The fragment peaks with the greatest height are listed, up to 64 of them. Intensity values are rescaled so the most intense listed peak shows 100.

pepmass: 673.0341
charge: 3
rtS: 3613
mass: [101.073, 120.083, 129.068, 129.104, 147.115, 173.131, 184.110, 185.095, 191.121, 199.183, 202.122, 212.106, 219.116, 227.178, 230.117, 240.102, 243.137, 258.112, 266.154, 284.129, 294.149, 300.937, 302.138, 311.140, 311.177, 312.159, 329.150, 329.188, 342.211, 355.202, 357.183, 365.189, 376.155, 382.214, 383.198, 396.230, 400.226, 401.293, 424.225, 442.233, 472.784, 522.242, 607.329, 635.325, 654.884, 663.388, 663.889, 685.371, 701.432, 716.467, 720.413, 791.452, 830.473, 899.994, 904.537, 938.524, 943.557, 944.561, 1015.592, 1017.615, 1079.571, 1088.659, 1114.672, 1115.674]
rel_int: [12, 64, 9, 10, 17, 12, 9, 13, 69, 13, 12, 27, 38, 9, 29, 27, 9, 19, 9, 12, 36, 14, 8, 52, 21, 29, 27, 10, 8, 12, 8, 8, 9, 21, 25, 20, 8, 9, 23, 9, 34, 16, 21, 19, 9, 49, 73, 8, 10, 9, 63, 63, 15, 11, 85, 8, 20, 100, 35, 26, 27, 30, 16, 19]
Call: AFLENLHLPSFIINNM[+15.9949]K - 90%
Formula: C93H145N23O25S
Precursor error: +15.0 ppm
Backbone bonds with an ion: 5 of 16
Protein: Phosphatidylglycerol--prolipoprotein diacylglyceryl transferase (lgt, A0A5F0MHL6)
Taxon: Carnobacterium divergens
Neutral mass: 2016.080 Da
Fragment assignments: 147.115 = y1; 522.242 = y4; 635.325 = y5; 1079.571 = y9; 899.994 = y15(2+); 219.116 = b2; 938.524 = b8; 129.104 = y1-H2O; 191.121 = a2; 120.083 = immonium F

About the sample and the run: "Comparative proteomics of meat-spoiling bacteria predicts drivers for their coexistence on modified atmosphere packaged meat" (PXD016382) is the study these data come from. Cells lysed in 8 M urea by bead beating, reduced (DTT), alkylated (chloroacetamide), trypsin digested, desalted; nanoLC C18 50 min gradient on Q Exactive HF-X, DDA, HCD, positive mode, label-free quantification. Conditions of this sample: material: bacterial cells; medium: meat simulation medium; time: exponential growth phase. Proteolysis was carried out with trypsin. Instrument = Q Exactive HF-X; fragmentation = HCD.